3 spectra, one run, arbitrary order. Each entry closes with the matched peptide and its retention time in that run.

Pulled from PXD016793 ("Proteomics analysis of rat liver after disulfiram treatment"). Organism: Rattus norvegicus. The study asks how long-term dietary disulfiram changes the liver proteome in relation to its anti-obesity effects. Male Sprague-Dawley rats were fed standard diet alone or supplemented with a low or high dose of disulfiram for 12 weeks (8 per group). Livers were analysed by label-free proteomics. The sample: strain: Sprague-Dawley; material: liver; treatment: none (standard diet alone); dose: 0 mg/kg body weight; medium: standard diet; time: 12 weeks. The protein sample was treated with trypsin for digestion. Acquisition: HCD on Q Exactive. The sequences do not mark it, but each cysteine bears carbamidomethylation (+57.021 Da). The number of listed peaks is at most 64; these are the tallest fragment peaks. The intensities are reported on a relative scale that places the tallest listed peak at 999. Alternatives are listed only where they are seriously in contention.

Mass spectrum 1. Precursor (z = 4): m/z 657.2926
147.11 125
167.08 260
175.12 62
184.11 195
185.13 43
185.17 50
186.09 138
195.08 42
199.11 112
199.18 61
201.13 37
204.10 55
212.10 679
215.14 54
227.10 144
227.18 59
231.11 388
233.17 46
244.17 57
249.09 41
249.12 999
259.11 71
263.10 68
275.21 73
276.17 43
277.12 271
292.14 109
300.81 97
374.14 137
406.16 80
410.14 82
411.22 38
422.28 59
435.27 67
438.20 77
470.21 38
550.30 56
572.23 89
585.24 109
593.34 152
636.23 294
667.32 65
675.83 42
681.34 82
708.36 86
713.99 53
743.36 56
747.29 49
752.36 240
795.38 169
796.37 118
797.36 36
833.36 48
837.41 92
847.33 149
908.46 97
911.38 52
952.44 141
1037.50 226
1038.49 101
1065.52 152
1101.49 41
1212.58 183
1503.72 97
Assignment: EFPNPEM(ox)FDPGHFLDEN(deam)GNFKK 90%
Fragment ions: 147.11 y(1), 249.12 a(2), 259.11 b(2)-H2O, 275.21 y(2), 277.12 b(2), 292.14 int PGH, 374.14 int PEM(ox), 410.14 int M(ox)FD, 422.28 y(3), 438.20 int PNPE, 585.24 int PNPEM(ox), 593.34 y(5), 636.23 int PEM(ox)FD, 667.32 int PGHFLD, 708.36 y(6), 743.36 y(13)-H2O++, 752.36 y(13)++, 837.41 y(7), 952.44 y(8), 1065.52 y(9), 1212.58 y(10), 1503.72 y(13)
Recorded at 124.5 min

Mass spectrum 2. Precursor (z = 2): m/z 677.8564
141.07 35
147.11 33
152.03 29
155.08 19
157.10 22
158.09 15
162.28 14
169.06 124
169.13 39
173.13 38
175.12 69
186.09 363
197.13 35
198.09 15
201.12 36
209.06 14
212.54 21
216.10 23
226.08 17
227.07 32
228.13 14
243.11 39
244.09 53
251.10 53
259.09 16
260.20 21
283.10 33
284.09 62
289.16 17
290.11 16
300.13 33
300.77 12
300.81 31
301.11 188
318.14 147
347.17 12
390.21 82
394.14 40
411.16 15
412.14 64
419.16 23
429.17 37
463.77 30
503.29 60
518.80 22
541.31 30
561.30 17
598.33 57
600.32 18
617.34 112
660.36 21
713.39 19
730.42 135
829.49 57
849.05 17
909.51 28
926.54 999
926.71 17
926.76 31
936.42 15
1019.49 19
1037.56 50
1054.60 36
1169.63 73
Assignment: GQN(deam)QPVLNITNR 99%
Fragment ions: 158.09 a(2), 169.06 b(2)-NH3, 169.13 int PV-CO, 175.12 y(1), 186.09 b(2), 197.13 int PV, 198.09 int TN-H2O, 216.10 int TN, 228.13 int LN, 244.09 int QN(deam), 283.10 b(3)-H2O, 284.09 b(3)-NH3, 289.16 y(2), 301.11 b(3), 390.21 y(3), 411.16 b(4)-H2O, 412.14 b(4)-NH3, 429.17 b(4), 463.77 y(8)++, 503.29 y(4), 518.80 y(9)-H2O++, 600.32 y(5)-NH3, 617.34 y(5), 713.39 y(6)-NH3, 730.42 y(6), 829.49 y(7), 909.51 y(8)-NH3, 926.54 y(8), 1037.56 y(9)-NH3, 1054.60 y(9), 1169.63 y(10)
Recorded at 72.5 min

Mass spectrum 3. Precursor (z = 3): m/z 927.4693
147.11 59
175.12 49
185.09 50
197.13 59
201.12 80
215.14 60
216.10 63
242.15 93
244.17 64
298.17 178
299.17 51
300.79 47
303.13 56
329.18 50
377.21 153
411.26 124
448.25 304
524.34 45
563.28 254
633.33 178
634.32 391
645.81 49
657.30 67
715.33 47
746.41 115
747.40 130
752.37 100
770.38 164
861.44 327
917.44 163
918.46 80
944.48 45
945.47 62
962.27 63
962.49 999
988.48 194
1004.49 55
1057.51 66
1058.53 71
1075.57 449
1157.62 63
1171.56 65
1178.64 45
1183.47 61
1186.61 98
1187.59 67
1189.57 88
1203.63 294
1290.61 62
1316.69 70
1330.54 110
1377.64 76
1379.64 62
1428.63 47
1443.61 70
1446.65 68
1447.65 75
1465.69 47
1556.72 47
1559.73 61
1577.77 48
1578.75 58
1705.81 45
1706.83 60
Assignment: FAAEHTIFASNTSSLQITNIAN(deam)ATTR 98%
Fragment ions: 175.12 y(1), 197.13 int TI-H2O, 201.12 int SL, 215.14 int TI, 216.10 int NT, 242.15 int LQ, 303.13 int SNT, 329.18 int SLQ, 377.21 y(3), 448.25 y(4), 563.28 y(5), 634.32 y(6), 645.81 b(12)++, 657.30 b(6), 747.40 y(7), 752.37 b(7)-H2O, 770.38 b(7), 861.44 y(8), 917.44 b(8), 944.48 y(9)-H2O, 945.47 y(9)-NH3, 962.49 y(9), 988.48 b(9), 1057.51 b(10)-H2O, 1058.53 y(10)-NH3, 1075.57 y(10), 1171.56 b(11)-H2O, 1186.61 y(11)-NH3, 1189.57 b(11), 1203.63 y(11), 1290.61 b(12), 1377.64 b(13), 1446.65 b(14)-H2O, 1447.65 b(14)-NH3, 1559.73 b(15)-H2O, 1577.77 b(15), 1705.81 b(16), 1706.83 b(16) M+1
Recorded at 116.0 min